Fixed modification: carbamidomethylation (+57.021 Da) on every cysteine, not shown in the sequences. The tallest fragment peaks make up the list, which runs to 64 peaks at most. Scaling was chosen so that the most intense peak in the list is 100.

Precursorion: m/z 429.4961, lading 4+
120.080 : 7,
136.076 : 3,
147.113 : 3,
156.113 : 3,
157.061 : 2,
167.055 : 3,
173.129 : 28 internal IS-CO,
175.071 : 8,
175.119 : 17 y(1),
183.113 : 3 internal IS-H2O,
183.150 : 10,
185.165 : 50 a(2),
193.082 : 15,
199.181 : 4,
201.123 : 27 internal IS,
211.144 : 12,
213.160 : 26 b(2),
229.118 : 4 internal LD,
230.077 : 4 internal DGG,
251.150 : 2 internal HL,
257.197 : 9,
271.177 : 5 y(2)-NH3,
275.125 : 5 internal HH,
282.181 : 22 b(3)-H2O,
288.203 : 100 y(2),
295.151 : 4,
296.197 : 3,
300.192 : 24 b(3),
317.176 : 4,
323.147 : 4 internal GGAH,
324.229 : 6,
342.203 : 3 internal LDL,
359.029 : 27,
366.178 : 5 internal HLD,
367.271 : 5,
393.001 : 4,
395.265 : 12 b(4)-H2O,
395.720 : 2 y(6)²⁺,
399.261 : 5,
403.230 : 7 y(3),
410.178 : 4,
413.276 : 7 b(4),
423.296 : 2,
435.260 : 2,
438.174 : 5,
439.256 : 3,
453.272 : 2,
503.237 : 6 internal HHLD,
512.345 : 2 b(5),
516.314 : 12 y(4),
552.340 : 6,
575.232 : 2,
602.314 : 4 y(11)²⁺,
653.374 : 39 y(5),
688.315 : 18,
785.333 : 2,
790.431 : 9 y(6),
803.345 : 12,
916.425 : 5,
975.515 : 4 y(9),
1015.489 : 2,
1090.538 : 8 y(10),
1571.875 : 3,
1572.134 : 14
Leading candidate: VISLVLDGGAHHLDLR (99%)
PTMs: none
Intensity explained: 67%
Cleavages seen: 12 of 15
Species: Schistosoma mansoni

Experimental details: The material is from Schistosoma mansoni. Sample conditions: material: esophageal fragment; time: adult, 45 days after mouse infection. Proteolysis was carried out with trypsin.